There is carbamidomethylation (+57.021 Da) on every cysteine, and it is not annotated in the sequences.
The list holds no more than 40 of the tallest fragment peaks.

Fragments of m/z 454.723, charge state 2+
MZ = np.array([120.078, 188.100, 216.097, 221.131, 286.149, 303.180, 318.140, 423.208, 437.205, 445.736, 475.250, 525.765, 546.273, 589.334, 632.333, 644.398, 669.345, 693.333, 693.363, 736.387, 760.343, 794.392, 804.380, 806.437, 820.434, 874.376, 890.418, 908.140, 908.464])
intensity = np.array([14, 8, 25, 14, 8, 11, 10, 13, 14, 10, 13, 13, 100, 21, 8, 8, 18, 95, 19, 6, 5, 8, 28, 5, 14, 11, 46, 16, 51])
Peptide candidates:
1) NTFGWQR (very high, 98%)
Modifications: none
Theoretical neutral mass: 907.4300 Da
Intensity explained: 42%
From protein: Cation efflux protein: zinc transporter (D915_000910, A0A4E0RZN6)
Taxon: Fasciola hepatica
Precursor neutral mass: 907.431 Da
Order not fixed by the main ion series: G4-W5, Q6-R7
Matched peaks: {"a2": 188.100, "b2": 216.097, "y2-NH3": 286.149, "y2": 303.180, "y4": 546.273, "y5": 693.333, "y6": 794.392}

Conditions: Sample species: Fasciola hepatica. The study characterises the protein cargo of extracellular vesicles released in vitro by adult Fasciola hepatica and isolated by a gravity flow dialysis method, comparing it with vesicles from differential centrifugation, and tests their immunomodulatory effects on murine dendritic cells. The deposited data are a shotgun proteomics identification of the gravity-flow vesicles. The sample: material: extracellular vesicles from excretory-secretory products; time: adult stage, 5 h culture; extract: gravity flow dialysis isolation. Cleaved with trypsin.